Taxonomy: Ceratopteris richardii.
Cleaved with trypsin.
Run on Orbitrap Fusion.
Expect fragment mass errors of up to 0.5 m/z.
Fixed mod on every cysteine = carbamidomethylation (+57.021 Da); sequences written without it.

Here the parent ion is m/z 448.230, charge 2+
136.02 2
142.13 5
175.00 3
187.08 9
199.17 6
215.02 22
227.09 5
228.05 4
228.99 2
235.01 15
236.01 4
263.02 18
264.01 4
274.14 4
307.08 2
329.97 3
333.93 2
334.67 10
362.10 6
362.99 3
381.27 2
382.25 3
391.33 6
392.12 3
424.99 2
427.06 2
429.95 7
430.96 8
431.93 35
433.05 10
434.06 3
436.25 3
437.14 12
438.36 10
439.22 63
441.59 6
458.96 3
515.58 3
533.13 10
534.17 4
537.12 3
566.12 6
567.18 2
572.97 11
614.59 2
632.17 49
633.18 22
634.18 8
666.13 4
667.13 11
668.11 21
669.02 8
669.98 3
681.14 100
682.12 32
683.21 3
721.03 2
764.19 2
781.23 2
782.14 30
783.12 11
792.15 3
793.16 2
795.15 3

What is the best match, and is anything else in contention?
ITDEYVR, 0.99

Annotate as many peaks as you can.
- 136.02: imm Y
- 175.00: y1
- 187.08: a2
- 215.02: b2
- 274.14: y2
- 329.97: b3
- 437.14: y3
- 439.22: precursor-H2O++
- 458.96: b4
- 566.12: y4
- 567.18: y4 isotope
- 681.14: y5
- 682.12: y5 isotope
- 764.19: y6-H2O
- 782.14: y6
- 783.12: y6 isotope

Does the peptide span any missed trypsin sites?
Count: 0.